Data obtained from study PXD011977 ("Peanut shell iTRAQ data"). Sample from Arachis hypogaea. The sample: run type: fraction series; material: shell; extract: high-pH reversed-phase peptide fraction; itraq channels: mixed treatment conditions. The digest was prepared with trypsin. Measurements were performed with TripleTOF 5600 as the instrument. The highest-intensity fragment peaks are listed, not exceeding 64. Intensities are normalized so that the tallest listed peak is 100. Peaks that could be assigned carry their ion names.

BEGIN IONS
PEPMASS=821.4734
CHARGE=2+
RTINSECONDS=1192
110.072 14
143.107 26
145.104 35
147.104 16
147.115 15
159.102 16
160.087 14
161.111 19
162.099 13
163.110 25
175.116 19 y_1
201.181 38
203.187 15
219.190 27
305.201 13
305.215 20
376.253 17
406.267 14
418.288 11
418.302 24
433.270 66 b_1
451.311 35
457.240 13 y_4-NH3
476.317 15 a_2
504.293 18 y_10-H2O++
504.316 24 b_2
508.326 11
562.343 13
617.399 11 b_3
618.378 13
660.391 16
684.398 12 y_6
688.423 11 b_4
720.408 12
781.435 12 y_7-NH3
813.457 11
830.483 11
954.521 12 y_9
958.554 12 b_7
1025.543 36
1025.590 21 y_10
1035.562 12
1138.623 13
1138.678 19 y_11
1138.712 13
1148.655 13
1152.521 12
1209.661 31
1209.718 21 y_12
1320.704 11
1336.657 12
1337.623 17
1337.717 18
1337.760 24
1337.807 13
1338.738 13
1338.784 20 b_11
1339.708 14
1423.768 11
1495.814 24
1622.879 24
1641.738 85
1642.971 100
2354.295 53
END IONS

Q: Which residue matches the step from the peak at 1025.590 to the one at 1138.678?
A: The match is leucine or isoleucine (L/I): gap 113.088, residue mass 113.084.

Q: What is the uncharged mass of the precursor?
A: 1640.932 Da, i.e. (m/z − 1.00728) × 2.

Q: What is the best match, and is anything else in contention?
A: (+304.21)-QAIAGVNPIGIER
Confidence: 99%

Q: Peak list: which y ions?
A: y1, y6, y9, y10, y11 and y12.

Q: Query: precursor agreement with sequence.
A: The theoretical value, m/z 821.4831, yields a relative error of -11.8 ppm.

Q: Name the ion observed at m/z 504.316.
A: That's b_2 at m/z 504.316, in other words the first 2 residues (QA), charge 1+.